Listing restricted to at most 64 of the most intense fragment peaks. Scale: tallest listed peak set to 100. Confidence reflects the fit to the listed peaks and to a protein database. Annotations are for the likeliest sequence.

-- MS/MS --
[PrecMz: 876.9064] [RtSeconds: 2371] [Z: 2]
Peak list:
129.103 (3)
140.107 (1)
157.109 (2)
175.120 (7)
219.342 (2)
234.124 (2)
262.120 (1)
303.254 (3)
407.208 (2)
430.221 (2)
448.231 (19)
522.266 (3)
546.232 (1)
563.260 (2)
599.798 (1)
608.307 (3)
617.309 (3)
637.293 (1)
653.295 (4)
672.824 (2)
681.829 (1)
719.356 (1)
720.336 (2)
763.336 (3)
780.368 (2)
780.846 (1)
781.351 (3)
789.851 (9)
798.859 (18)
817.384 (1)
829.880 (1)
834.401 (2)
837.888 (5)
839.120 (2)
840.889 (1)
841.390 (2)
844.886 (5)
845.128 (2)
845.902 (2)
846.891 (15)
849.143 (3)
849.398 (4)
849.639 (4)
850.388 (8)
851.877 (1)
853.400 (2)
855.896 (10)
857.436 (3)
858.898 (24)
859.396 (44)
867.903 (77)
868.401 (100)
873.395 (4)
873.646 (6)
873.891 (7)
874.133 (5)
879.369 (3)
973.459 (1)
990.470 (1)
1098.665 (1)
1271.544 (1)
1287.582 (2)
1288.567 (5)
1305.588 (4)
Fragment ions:
| m/z | ion |
|---|---|
| 175.120 | y1 |
| 448.231 | y3 |
| 563.260 | y4 |
| 990.470 | y8 |
| 617.309 | y10(2+) |
| 681.829 | y11(2+) |
| 262.120 | b2 |
| 763.336 | b6 |
| 1305.588 | b11 |
| 653.295 | b11(2+) |
| 789.851 | b13(2+) |
| 157.109 | y1-18 |
| 430.221 | y3-18 |
| 546.232 | y4-17 |
| 857.436 | y7-18 |
| 973.459 | y8-17 |
| 608.307 | y10-18(2+) |
| 672.824 | y11-18(2+) |
| 1287.582 | b11-18 |
| 1288.567 | b11-17 |
| 780.846 | b13-18(2+) |
| 234.124 | a2 |
| 867.903 | precursor-18(2+) |
| 868.401 | precursor-17(2+) |
Putative peptide: NFEESRDGRVDSWR
Confidence in the match: 99%
Precursor error: +0.4 ppm; Cleavages seen: 7 of 13; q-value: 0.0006; Source protein: DnaJ homolog subfamily C member 8 (DNAJC8, O75937); Position in protein: 211-224; Precursor neutral mass: 1751.798 Da; Residues whose order the peaks leave open: N1-F2, S5-R6, D7-V10, S12-W13

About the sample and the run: Taxonomy: Homo sapiens. The sample: strain: U2OS; material: cells (histone gel bands from total extract). Proteolysis: trypsin. The peptide ions were fragmented by HCD; the mass spectrometer was Q Exactive HF.